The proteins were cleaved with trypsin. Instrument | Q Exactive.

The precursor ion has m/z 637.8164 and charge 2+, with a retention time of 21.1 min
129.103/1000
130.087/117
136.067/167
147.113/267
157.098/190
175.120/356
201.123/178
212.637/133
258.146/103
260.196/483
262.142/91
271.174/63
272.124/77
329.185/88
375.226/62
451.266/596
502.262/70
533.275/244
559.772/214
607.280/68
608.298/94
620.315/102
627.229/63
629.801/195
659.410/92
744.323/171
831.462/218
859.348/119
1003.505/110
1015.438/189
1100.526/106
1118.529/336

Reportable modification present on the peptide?
No reportable modification.

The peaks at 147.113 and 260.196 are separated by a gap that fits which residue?
Gap of 113.083 observed, consistent with residue mass 113.084 for leucine or isoleucine (L/I).

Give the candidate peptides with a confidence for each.
  GVDGDGDGKVDLK, 99%

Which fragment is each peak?
a2+ 129.103
y1-NH3+ 130.087
y1+ 147.113
b2+ 157.098
y2+ 260.196
b3+ 272.124
y3+ 375.226
y10++ 502.262
y11++ 559.772
y6+ 659.410
y8+ 831.462
y10+ 1003.505
b11+ 1015.438
y11-H2O+ 1100.526
y11+ 1118.529

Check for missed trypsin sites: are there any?
Number missed: 1, directly after K9.

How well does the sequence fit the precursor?
+2.5 ppm, based on a calculated m/z of 637.8148.

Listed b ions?
b2, b3 and b11.